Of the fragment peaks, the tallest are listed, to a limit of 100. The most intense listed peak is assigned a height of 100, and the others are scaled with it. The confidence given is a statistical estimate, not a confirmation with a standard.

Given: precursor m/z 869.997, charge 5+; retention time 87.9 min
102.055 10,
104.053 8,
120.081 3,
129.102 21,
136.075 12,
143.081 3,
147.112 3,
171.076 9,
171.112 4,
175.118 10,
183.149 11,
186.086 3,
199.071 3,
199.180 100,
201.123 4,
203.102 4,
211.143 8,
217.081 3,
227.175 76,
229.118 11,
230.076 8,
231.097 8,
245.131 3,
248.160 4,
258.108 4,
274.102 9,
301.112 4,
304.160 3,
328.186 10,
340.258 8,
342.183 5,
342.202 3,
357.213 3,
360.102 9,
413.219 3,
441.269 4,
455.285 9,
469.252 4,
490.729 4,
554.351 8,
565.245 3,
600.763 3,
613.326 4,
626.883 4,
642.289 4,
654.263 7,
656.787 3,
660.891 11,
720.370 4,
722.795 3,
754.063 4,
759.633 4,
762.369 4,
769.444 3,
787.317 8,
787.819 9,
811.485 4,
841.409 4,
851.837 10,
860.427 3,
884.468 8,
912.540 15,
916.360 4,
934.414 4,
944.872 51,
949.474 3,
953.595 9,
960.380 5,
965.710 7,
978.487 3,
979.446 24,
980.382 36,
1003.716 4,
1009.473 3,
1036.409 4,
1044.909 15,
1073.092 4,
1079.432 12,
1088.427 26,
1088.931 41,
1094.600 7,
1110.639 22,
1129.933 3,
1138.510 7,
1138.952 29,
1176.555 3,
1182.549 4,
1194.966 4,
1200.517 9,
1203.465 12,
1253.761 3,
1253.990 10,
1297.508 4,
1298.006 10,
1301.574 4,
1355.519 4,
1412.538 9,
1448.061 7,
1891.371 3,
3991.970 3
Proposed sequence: LILDVEKTPTPLMANDSTETSEAGEEEEDHEGDSENKER with an M+1 precursor (0.50); alternatively LILDVEKTPTPLMAN(deam)DSTETSEAGEEEEDHEGDSENKER (0.40)
Organism: Homo sapiens; Observed mass: 4344.949 Da (M+1 peak)
Ion assignments for the leading candidate: [(102.055, "immonium E"), (104.053, "immonium M"), (175.118, "y1+"), (183.149, "internal-PL-CO"), (186.086, "internal-AN"), (199.071, "internal-SE-H2O"), (199.180, "a2+"), (201.123, "internal-LD-CO"), (203.102, "internal-TE-CO"), (211.143, "internal-PL"), (217.081, "internal-SE"), (227.175, "b2+"), (229.118, "internal-LD"), (230.076, "internal-ND"), (231.097, "internal-TE"), (245.131, "internal-LM"), (258.108, "internal-EAG"), (301.112, "internal-AND"), (304.160, "y2+"), (328.186, "internal-LDV"), (340.258, "b3+"), (342.183, "internal-PLM"), (342.202, "internal-ILD"), (357.213, "internal-VEK"), (413.219, "internal-PLMA"), (441.269, "internal-ILDV"), (455.285, "b4+"), (554.351, "b5+"), (600.763, "y10++"), (642.289, "internal-PLMAND"), (660.891, "b12++"), (722.795, "y12++"), (759.633, "y20+++"), (762.369, "y6+"), (787.317, "y13++"), (787.819, "y13++ M+1"), (811.485, "b7+"), (851.837, "y14++"), (912.540, "b8+"), (916.360, "y15++"), (934.414, "y8+"), (944.872, "y16++"), (980.382, "y17++"), (1036.409, "y18-NH3++"), (1044.909, "y18++"), (1079.432, "y19-H2O++"), (1088.427, "y19++"), (1088.931, "y19++ M+1"), (1110.639, "b10+"), (1129.933, "y20-H2O++"), (1138.952, "y20++"), (1194.966, "y21-NH3++"), (1200.517, "y10+"), (1203.465, "y21++"), (1253.990, "y22++"), (1297.508, "y23++"), (1298.006, "y23++ M+1")]

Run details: Biological source: Homo sapiens. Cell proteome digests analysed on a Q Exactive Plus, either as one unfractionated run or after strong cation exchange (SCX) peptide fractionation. The peptides result from digestion with trypsin. Fragmentation | HCD.